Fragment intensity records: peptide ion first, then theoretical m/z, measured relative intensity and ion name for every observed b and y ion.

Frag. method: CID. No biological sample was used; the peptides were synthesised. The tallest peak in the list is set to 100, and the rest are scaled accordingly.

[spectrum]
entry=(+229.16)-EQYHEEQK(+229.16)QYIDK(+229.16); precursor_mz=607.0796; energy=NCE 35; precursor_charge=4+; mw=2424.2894
302.697 1 <y3 2+>; 359.213 5 <b1>; 376.276 54 <y1>; 384.229 1 <y4 2+>;
394.200 31 <b4 2+>; 458.722 34 <b5 2+>; 487.271 15 <b2>; 491.303 42 <y2>;
510.937 60 <b8 3+>; 523.243 30 <b6 2+>; 546.975 6 <y9 3+>; 553.623 100 <b9 3+>;
587.272 37 <b7 2+>; 592.661 39 <y10 3+>; 626.887 28 <y6 2+>; 645.672 26 <b11 3+>;
647.016 2 <y11 3+>; 650.335 40 <b3>; 684.014 24 <b12 3+>; 689.702 5 <y12 3+>;
690.916 34 <y7 2+>; 755.438 59 <y8 2+>; 765.901 12 <b8 2+>; 767.450 23 <y4>;
787.394 16 <b4>; 819.959 64 <y9 2+>; 829.931 10 <b9 2+>; 888.488 3 <y10 2+>;
895.509 7 <y5>; 911.462 4 <b10 2+>; 916.436 2 <b5>; 970.020 1 <y11 2+>;
1025.518 1 <b12 2+>; 1045.479 2 <b6>

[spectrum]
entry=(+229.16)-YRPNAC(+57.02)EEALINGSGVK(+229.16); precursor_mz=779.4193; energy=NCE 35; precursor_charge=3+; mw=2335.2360
376.276 19 <y1>; 416.237 1 <b5 2+>; 452.277 1 <y7 2+>; 475.344 4 <y2>;
496.253 1 <b6 2+>; 508.819 1 <y8 2+>; 532.366 14 <y3>; 544.337 3 <y9 2+>;
549.335 2 <b2>; 560.774 10 <b7 2+>; 608.859 1 <y10 2+>; 619.398 11 <y4>;
625.295 19 <b8 2+>; 646.387 2 <b3>; 660.814 48 <b9 2+>; 673.380 2 <y11 2+>;
676.419 24 <y5>; 717.356 100 <b10 2+>; 753.395 7 <y12 2+>; 760.430 26 <b4>;
788.914 2 <y13 2+>; 790.462 23 <y6>; 831.467 33 <b5>; 845.935 4 <y14 2+>;
859.430 20 <b13 2+>; 894.462 4 <y15 2+>; 902.946 9 <b14 2+>; 903.546 18 <y7>;
931.457 12 <b15 2+>; 972.512 6 <y16 2+>; 980.991 9 <b16 2+>; 991.498 3 <b6>;
1016.630 5 <y8>; 1087.667 4 <y9>; 1120.541 1 <b7>; 1216.710 4 <y10>;
1249.583 1 <b8>; 1320.620 2 <b9>; 1433.704 4 <b10>; 1546.789 2 <b11>

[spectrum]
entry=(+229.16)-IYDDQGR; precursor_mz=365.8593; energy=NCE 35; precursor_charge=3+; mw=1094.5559
175.119 15 <y1>; 232.140 19 <y2>; 238.117 3 <y4 2+>; 295.630 58 <y5 2+>;
343.254 7 <b1>; 377.162 4 <y6 2+>; 475.226 27 <y4>; 506.318 51 <b2>;
590.253 100 <y5>; 621.345 2 <b3>

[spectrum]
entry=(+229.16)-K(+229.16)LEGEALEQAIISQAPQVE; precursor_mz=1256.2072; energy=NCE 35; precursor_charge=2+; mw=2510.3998
472.240 20 <y4>; 543.277 9 <y5>; 587.428 4 <b1>; 671.336 1 <y6>;
700.512 3 <b2>; 728.924 25 <b9 2+>; 758.368 5 <y7>; 764.443 39 <b10 2+>;
820.985 59 <b11 2+>; 829.555 9 <b3>; 871.452 4 <y8>; 877.527 29 <b12 2+>;
886.576 2 <b4>; 921.043 14 <b13 2+>; 984.536 17 <y9>; 1015.619 8 <b5>;
1020.591 100 <b15 2+>; 1069.117 2 <b16 2+>; 1086.656 7 <b6>; 1133.146 21 <b17 2+>;
1182.681 37 <b18 2+>; 1199.740 12 <b7>; 1328.783 16 <b8>; 1456.841 13 <b9>;
1527.878 19 <b10>; 1640.962 35 <b11>; 1754.046 42 <b12>; 1841.078 7 <b13>;
1969.137 11 <b14>

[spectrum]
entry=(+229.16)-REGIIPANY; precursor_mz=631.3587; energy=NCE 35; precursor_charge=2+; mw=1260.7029
296.124 15 <y2>; 343.213 4 <b4 2+>; 367.161 2 <y3>; 386.271 15 <b1>;
399.755 14 <b5 2+>; 448.282 16 <b6 2+>; 464.214 52 <y4>; 483.800 20 <b7 2+>;
515.314 4 <b2>; 540.822 56 <b8 2+>; 572.335 2 <b3>; 577.298 6 <y5>;
685.419 17 <b4>; 798.503 100 <b5>; 966.593 15 <b7>; 1080.636 3 <b8>

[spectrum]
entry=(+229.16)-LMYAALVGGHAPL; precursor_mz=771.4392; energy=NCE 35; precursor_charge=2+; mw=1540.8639
343.254 1 <b1>; 551.294 2 <y6>; 600.316 1 <y12 2+>; 621.847 57 <b10 2+>;
637.358 1 <b3>; 650.362 2 <y7>; 657.366 100 <b11 2+>; 705.892 16 <b12 2+>;
708.395 4 <b4>; 763.446 2 <y8>; 779.432 2 <b5>; 892.516 4 <b6>;
991.585 7 <b7>; 1048.606 3 <b8>; 1105.628 6 <b9>; 1199.624 1 <y12>;
1242.687 1 <b10>; 1313.724 2 <b11>

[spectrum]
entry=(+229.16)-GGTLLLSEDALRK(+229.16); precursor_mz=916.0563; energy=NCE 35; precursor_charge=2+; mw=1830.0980
287.192 2 <b1>; 344.213 3 <b2>; 376.276 23 <y1>; 445.261 12 <b3>;
532.377 3 <y2>; 558.345 26 <b4>; 580.845 1 <y8 2+>; 637.388 2 <y9 2+>;
645.461 3 <y3>; 671.429 38 <b5>; 693.930 2 <y10 2+>; 716.498 100 <y4>;
728.422 12 <b12 2+>; 744.453 2 <y11 2+>; 772.964 4 <y12 2+>; 784.513 28 <b6>;
831.525 22 <y5>; 871.545 14 <b7>; 960.568 6 <y6>; 1000.588 11 <b8>;
1047.600 33 <y7>; 1115.615 81 <b9>; 1160.684 29 <y8>; 1186.652 6 <b10>;
1273.768 15 <y9>; 1299.736 6 <b11>; 1386.852 6 <y10>; 1455.837 11 <b12>;
1487.899 2 <y11>; 1544.921 3 <y12>

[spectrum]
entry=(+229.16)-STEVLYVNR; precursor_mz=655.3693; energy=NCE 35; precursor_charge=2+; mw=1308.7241
289.162 4 <y2>; 317.202 6 <b1>; 332.692 1 <y5 2+>; 382.227 4 <y6 2+>;
388.230 4 <y3>; 418.250 5 <b2>; 497.272 2 <y8 2+>; 547.292 26 <b3>;
551.294 9 <y4>; 646.361 100 <b4>; 664.378 9 <y5>; 759.445 38 <b5>;
763.446 19 <y6>; 892.489 9 <y7>; 922.508 29 <b6>; 993.536 14 <y8>;
1021.577 16 <b7>; 1135.620 21 <b8>

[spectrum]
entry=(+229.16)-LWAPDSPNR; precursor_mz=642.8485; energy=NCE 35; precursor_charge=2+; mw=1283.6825
343.254 10 <b1>; 386.215 2 <y3>; 473.247 100 <y4>; 529.334 10 <b2>;
600.371 19 <b3>; 685.326 9 <y6>; 756.363 7 <y7>; 812.450 96 <b5>;
899.482 6 <b6>; 942.443 17 <y8>; 1110.578 3 <b8>

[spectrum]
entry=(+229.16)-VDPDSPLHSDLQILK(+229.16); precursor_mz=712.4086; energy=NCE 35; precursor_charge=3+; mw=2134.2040
301.726 3 <y3 2+>; 329.239 4 <b1>; 365.755 4 <y4 2+>; 376.276 50 <y1>;
444.266 63 <b2>; 479.810 6 <y6 2+>; 489.360 89 <y2>; 523.326 3 <y7 2+>;
541.318 2 <b3>; 545.790 45 <b8 2+>; 589.306 23 <b9 2+>; 591.856 37 <y8 2+>;
602.444 49 <y3>; 646.820 49 <b10 2+>; 648.398 10 <y9 2+>; 656.345 85 <b4>;
696.924 20 <y10 2+>; 703.362 52 <b11 2+>; 730.502 40 <y4>; 740.440 85 <y11 2+>;
743.377 9 <b5>; 767.391 100 <b12 2+>; 797.954 2 <y12 2+>; 823.933 95 <b13 2+>;
840.430 3 <b6>; 843.586 23 <y5>; 846.480 65 <y13 2+>; 880.475 36 <b14 2+>;
903.994 3 <y14 2+>; 953.514 39 <b7>; 958.613 17 <y6>; 1045.646 25 <y7>;
1090.573 5 <b8>; 1182.704 3 <y8>

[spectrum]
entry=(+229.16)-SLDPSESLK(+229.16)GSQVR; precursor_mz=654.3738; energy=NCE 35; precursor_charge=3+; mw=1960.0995
317.202 2 <b1>; 402.246 1 <y3>; 430.286 2 <b2>; 545.313 67 <b3>;
546.299 19 <y5>; 552.340 9 <y8 2+>; 616.862 1 <y9 2+>; 708.411 100 <b9 2+>;
766.418 2 <y12 2+>; 780.438 2 <b11 2+>; 822.960 2 <y13 2+>; 844.467 5 <b12 2+>;
858.441 3 <b6>; 894.001 6 <b13 2+>; 903.557 16 <y6>

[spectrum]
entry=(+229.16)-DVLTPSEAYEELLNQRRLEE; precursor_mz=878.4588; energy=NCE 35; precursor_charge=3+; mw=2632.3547
273.648 4 <y4 2+>; 345.197 33 <b1>; 415.728 2 <y6 2+>; 444.266 24 <b2>;
472.749 1 <y7 2+>; 529.291 9 <y8 2+>; 546.288 11 <y4>; 557.350 35 <b3>;
585.833 37 <y9 2+>; 650.354 28 <y10 2+>; 658.397 74 <b4>; 702.389 2 <y5>;
714.876 2 <y11 2+>; 755.450 4 <b5>; 796.407 8 <y12 2+>; 831.926 32 <y13 2+>;
842.482 9 <b6>; 896.447 3 <y14 2+>; 939.963 5 <y15 2+>; 944.491 3 <y7>;
971.525 27 <b7>; 988.490 70 <y16 2+>; 1039.013 38 <y17 2+>; 1042.562 41 <b8>;
1044.544 16 <b16 2+>; 1057.575 4 <y8>; 1095.556 65 <y18 2+>; 1145.090 100 <y19 2+>;
1170.659 13 <y9>; 1205.625 11 <b9>; 1243.658 1 <b19 2+>; 1299.702 3 <y10>;
1334.668 10 <b10>; 1463.710 10 <b11>; 1576.794 2 <b12>; 1689.878 1 <b13>

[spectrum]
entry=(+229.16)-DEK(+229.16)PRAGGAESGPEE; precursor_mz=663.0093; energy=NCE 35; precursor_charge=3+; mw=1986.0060
345.197 13 <b1>; 374.156 14 <y3>; 431.177 5 <y4>; 474.240 5 <b2>;
518.209 4 <y5>; 542.829 4 <b5 2+>; 578.765 3 <y12 2+>; 606.859 4 <b7 2+>;
635.369 10 <b8 2+>; 647.252 6 <y6>; 670.888 9 <b9 2+>; 735.409 62 <b10 2+>;
757.394 8 <y13 2+>; 778.925 31 <b11 2+>; 807.436 100 <b12 2+>; 821.915 21 <y14 2+>;
831.498 3 <b3>; 832.332 1 <y9>; 855.962 3 <b13 2+>; 920.484 60 <b14 2+>;
1156.523 1 <y12>